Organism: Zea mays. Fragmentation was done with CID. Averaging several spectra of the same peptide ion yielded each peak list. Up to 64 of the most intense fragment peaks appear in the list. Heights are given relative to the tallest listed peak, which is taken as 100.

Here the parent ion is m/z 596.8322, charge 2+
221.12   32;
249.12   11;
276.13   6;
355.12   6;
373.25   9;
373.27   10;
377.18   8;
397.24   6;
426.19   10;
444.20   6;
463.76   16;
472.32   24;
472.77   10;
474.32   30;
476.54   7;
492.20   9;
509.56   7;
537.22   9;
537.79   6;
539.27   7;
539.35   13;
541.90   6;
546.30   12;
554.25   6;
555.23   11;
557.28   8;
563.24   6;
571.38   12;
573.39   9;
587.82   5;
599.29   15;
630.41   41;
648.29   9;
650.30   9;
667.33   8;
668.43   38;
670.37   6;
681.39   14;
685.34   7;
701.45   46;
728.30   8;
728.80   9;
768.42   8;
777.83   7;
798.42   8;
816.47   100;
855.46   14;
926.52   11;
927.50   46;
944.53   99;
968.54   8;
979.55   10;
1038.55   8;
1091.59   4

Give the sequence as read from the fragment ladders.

In neutral form, the 2+ precursor at m/z 596.8322 has a mass of 1191.650 Da.

y series (read from the C-terminus; start 19.018, water plus a proton):
y 373.27: +354.25 = residues left unassigned
y 474.32: +101.05 = T
y 573.39: +99.07 = V
y 630.41: +57.02 = G
y 701.45: +71.04 = A
y 816.47: +115.02 = D
y 944.53: +128.06 = Q
y 1091.59: +147.06 = F
MH+ minus the last y ion: 101.07 = T

Stepping through the b ions from the N-terminus, beginning from a proton (1.007):
b2 249.12: +248.11 = a gap that fits F + T (order open)
b3 377.18: +128.06 = Q
b4 492.20: +115.02 = D
b5 563.24: +71.04 = A

These steps get as far as TFQDAGVT[gap 354.25], leaving the gaps open.

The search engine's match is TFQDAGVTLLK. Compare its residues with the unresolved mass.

LLK weighs 354.263, for the gap of 354.25.
Whole peptide: calculated 1191.650 Da, measured 1191.650.

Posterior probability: 99%
Identified fragments: y3 = 373.27; y4 = 474.32; y5 = 573.39; y6 = 630.41; y7 = 701.45; y8 = 816.47; y9 = 944.53; y9 2+ = 472.77; y10 = 1091.59; y10 2+ = 546.30; b2 = 249.12; b3 = 377.18; b4 = 492.20; b5 = 563.24; y9-H2O = 926.52; y9-NH3 = 927.50; y9-H2O 2+ = 463.76; y10-NH3 2+ = 537.79; a2 = 221.12; parent-H2O 2+ = 587.82; int(FQ) = 276.13